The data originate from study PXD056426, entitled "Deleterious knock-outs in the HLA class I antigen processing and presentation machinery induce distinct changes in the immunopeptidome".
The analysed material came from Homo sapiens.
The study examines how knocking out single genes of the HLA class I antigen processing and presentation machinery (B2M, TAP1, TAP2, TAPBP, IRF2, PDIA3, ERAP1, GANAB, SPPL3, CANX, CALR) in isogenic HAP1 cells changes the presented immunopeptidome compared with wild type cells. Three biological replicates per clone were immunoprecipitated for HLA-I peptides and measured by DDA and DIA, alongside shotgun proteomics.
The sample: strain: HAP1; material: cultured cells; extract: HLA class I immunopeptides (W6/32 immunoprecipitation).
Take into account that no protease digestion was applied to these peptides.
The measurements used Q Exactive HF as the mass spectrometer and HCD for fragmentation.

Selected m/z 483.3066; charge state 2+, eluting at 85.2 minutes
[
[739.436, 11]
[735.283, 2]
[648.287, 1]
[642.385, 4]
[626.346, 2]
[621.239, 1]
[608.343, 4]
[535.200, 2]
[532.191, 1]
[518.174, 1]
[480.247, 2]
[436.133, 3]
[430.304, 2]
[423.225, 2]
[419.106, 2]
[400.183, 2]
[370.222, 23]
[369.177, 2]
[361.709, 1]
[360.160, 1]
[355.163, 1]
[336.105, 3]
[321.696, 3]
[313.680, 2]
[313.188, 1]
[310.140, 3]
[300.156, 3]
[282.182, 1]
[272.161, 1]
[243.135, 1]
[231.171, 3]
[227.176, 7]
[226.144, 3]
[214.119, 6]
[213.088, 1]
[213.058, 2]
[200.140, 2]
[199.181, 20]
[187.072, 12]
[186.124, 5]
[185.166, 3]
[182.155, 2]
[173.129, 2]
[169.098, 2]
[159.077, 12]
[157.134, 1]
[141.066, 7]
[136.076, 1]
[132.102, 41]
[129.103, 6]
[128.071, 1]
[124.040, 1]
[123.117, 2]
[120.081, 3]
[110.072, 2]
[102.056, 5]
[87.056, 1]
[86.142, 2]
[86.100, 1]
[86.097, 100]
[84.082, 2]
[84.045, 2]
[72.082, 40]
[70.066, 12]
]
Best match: ILPPDIGKL (confidence 90%)
Modified residues: none
Molecular formula: C46H80N10O12
Theoretical neutral mass: 964.5957 Da
Precursor mass error: +3.0 ppm
Explained intensity: 60%
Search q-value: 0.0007
Organism: Homo sapiens
Precursor neutral mass: 964.599 Da
Stretches of unproven order: P4-D5, I6-K8
Interpreted peaks:
  70.07 immonium P
  84.08 immonium K-NH3
  86.10 immonium L/I
  132.10 y1
  186.12 GK internal
  199.18 a2
  213.09 PD internal
  227.18 b2
  310.14 PPD internal
  321.70 y6++
  361.71 y7-NH3++
  370.22 y7++
  423.23 LPPD internal
  430.30 y4
  480.25 PPDIG internal
  608.34 PPDIGK internal
  642.39 y6
  739.44 y7